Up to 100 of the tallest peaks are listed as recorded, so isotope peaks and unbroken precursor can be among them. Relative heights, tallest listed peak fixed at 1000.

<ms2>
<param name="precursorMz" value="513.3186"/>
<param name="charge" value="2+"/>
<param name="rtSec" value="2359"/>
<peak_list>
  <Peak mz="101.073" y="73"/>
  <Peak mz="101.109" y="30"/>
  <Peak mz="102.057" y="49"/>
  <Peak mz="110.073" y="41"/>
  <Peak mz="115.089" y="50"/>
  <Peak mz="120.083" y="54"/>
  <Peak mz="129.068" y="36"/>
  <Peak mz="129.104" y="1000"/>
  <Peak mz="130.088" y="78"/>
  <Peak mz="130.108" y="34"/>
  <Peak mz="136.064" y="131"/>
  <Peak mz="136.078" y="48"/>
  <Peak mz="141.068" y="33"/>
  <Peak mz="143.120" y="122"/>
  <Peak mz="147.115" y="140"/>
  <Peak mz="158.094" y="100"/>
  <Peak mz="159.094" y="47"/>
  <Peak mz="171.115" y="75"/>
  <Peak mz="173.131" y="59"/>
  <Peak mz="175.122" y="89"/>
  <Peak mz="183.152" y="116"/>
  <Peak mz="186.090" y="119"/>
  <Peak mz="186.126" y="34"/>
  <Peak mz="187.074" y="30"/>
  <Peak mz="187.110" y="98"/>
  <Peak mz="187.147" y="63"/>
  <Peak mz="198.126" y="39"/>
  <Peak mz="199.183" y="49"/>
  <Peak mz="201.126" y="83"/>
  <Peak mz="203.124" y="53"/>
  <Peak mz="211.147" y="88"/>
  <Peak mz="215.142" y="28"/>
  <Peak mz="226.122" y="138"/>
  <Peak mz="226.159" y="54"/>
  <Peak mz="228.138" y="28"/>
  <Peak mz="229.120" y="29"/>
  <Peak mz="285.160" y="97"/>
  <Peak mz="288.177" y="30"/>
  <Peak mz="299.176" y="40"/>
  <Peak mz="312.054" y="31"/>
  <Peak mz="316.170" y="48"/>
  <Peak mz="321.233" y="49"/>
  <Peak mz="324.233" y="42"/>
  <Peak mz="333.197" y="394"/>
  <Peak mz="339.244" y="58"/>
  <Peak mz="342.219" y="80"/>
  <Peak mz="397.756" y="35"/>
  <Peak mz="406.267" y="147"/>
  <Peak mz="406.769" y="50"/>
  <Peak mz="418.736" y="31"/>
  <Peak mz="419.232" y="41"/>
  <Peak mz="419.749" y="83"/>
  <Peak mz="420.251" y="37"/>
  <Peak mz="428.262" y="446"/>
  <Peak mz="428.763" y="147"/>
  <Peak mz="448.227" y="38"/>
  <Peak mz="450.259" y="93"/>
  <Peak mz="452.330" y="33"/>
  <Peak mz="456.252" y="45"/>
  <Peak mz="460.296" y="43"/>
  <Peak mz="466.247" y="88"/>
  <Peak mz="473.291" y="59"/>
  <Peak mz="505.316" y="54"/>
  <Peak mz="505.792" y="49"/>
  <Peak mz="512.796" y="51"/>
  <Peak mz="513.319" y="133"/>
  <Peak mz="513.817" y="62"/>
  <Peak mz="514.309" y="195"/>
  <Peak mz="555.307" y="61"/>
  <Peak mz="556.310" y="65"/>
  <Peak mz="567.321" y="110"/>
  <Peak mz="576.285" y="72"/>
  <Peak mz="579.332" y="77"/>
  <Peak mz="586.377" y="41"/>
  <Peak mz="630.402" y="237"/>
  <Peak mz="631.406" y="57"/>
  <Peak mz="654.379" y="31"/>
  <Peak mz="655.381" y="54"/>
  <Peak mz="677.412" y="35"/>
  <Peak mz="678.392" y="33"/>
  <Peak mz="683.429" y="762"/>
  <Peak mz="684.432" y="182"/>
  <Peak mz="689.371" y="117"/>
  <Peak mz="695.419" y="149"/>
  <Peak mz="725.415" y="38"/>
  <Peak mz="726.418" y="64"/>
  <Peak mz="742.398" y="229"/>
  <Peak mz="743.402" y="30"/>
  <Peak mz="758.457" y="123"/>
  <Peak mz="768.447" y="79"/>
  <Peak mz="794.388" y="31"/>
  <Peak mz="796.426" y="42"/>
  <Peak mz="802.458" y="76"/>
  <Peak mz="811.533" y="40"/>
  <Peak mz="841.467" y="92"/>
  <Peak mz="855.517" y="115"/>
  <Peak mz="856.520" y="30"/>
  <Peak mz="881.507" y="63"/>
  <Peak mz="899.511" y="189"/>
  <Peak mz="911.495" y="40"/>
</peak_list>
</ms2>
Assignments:
mz,ion
428.262,y8++
630.402,y6
428.763,y8++ isotope
513.319,prec++
758.457,y7
143.120,a2
855.517,y8
158.094,y1-NH3
175.122,y1
419.749,y8-NH3++
171.115,b2
101.073,immonium Q
513.817,prec++ isotope
631.406,y6 isotope
460.296,y4
420.251,y8-NH3++ isotope
856.520,y8 isotope
Best hit: VAPQGLSVVR
Chance of being right: 0.99
Other candidates: none close
Theoretical neutral mass: 1024.6029 Da; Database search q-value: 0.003; Termini: one end was not made by the enzyme; Order taken from the database: V1-A2, G5-L6, S7-V9

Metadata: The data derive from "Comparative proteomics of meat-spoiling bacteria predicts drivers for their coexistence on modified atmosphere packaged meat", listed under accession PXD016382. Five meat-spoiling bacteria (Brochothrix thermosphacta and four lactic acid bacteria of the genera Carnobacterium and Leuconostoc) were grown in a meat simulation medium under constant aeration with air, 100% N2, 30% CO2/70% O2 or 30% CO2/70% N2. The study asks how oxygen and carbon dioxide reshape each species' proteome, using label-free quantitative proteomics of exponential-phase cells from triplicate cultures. Sample details: material: bacterial cells; medium: meat simulation medium; time: exponential growth phase. Digested with trypsin. Precursors were fragmented using HCD; instrument: Q Exactive HF-X.